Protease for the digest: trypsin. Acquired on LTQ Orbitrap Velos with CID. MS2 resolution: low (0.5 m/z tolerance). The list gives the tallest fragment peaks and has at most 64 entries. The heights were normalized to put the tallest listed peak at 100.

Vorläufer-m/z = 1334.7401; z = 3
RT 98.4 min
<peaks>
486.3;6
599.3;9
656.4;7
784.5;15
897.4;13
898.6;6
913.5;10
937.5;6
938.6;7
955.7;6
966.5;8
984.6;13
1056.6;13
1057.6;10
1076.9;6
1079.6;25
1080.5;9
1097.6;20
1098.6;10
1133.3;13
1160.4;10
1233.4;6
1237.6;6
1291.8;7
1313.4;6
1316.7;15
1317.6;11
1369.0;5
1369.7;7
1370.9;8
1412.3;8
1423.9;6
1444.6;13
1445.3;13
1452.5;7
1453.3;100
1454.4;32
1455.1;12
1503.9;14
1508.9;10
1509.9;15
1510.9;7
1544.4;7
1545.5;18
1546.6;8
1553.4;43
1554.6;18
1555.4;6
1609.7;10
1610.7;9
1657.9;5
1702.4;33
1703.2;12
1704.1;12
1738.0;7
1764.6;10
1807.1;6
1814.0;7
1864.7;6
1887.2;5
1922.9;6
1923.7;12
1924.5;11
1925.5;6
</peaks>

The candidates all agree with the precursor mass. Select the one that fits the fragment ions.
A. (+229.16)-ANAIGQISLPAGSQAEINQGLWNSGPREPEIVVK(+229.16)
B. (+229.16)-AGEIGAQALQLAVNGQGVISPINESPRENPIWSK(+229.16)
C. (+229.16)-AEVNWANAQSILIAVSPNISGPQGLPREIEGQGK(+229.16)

Answer: A
In terms of matched b and y ions, the counts are 23 for A, 2 for B and 3 for C.

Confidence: 0.99
Explained peaks: 486.3: b3; 599.3: b4; 656.4: b5; 784.5: b6; 897.4: b7; 898.6: b7 M+1; 913.5: y6; 955.7: y15²⁺; 966.5: b8-H2O; 984.6: b8; 1076.9: y17²⁺; 1079.6: b9-H2O; 1080.5: b9-H2O M+1; 1097.6: b9; 1098.6: b9 M+1; 1133.3: y18²⁺; 1233.4: y20²⁺; 1237.6: a11; 1316.7: b24-H2O²⁺; 1369.7: y23²⁺; 1444.6: y25-H2O²⁺ or y25-NH3²⁺; 1453.3: y25²⁺; 1509.9: y26²⁺; 1544.4: y27-H2O²⁺; 1545.5: b28²⁺; 1553.4: y27²⁺; 1609.7: y28²⁺; 1702.4: y30²⁺; 1738.0: b16; 1764.6: b32²⁺; 1814.0: b33²⁺